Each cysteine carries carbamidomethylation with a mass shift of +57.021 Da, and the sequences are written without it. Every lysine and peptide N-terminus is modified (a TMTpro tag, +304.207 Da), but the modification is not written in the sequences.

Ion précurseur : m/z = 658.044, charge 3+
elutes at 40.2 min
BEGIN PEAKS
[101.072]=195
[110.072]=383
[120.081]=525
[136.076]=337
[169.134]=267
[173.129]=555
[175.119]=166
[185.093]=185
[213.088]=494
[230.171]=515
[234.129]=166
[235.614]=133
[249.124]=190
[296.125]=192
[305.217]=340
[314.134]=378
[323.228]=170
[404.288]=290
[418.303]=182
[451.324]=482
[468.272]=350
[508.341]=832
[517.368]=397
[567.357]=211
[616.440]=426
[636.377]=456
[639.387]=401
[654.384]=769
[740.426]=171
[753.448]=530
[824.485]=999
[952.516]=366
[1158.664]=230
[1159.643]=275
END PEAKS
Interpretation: YVSVAPVPDTMGK
Certainty: very high
Other possibilities: nothing close
PTMs: only the fixed ones; Explained intensity: 60%; Bonds covered: 10 of 12; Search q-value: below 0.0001; Protein: Telomerase-binding protein EST1A (Smg6, P61406); Organism: Mus musculus
Peaks accounted for: 824.485 = b5; 508.341 = y2; 654.384 = b3; 753.448 = b4; 213.088 = internal-PD; 451.324 = y1; 636.377 = b3-H2O; 639.387 = y3; 314.134 = internal-PDT; 952.516 = y6; 468.272 = b1; 305.217 = tag ion; 136.076 = Imm-Y; 567.357 = b2; 296.125 = internal-PDT-H2O; 185.093 = internal-PD-CO; 740.426 = y4

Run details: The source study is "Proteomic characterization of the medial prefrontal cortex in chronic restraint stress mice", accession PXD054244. Sample origin: Mus musculus. The protein sample was treated with trypsin for digestion. MS instrument: Orbitrap Fusion Lumos.